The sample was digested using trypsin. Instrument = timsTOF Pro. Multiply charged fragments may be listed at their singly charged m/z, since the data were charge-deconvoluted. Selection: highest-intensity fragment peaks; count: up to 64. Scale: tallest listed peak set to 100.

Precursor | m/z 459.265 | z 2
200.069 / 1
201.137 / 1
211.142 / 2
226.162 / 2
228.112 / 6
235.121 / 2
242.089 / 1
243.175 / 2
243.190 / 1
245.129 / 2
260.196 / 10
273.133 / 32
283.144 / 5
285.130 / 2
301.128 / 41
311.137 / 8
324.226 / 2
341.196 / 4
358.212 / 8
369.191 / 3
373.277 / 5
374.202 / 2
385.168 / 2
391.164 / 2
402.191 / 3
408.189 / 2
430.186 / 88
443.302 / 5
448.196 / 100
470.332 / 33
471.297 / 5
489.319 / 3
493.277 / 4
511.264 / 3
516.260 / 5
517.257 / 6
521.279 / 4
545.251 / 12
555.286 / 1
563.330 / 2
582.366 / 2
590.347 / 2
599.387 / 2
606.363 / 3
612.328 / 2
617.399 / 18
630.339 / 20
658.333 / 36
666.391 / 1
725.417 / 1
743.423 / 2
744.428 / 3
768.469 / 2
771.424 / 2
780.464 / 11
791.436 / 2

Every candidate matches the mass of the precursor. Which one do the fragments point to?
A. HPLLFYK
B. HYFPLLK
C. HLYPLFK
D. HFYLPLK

B
Ion matches (b and y): 3 for A, 10 for B, 3 for C and 7 for D.

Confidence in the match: confident, 99%
Peaks accounted for:
211.142 internal-PL
245.129 internal-FP
260.196 y(2)
283.144 internal-YF-CO
301.128 b(2)
311.137 internal-YF
324.226 internal-PLL
358.212 internal-FPL
373.277 y(3)
408.189 internal-YFP
430.186 b(3)-H2O
448.196 b(3)
470.332 y(4)
471.297 internal-FPLL
517.257 a(4)
545.251 b(4)
617.399 y(5)
630.339 a(5)
658.333 b(5)
743.423 a(6)
771.424 b(6)
780.464 y(6)